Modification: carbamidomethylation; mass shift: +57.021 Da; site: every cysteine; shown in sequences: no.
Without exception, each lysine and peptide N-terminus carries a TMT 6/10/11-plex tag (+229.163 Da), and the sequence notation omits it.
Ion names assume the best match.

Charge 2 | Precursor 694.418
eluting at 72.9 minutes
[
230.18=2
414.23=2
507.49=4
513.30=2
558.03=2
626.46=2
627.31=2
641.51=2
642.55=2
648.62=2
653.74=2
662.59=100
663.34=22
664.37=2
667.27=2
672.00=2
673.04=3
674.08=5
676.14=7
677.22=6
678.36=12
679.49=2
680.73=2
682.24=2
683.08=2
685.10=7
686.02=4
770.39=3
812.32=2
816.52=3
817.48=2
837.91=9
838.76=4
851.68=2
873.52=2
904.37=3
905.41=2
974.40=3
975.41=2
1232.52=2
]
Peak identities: 974.40 [y9]; 414.23 [b2]; 975.41 [y9 M+1]
Leading candidate: ALVIAQALGM(+15.99)R (90%)
Calculated monoisotopic mass: 1386.8220 Da | Backbone bonds with an ion: 1 of 10 | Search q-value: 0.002 | From protein: Z-DNA-binding protein 1 (ZBP1, Q9H171) | Organism: Homo sapiens | Residues whose order the peaks leave open: A1-L2, V3-R11

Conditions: Species in the dataset: Homo sapiens and Bos taurus. The study maps C-terminal cyclic imide post-translational modifications in proteins and tests whether the E3 ligase adaptor cereblon recognises them as degrons. Proteomes of tissues (red blood cells, bovine lens) and human cell lines were profiled by TMT-labelled quantitative proteomics to see how cereblon regulates these modifications globally. Recorded for this sample: strain: MM.1S; material: cells. For digestion, trypsin was used. MS instrument: Orbitrap Fusion Lumos | fragmentation: CID. Expect fragment mass errors of up to 0.5 m/z.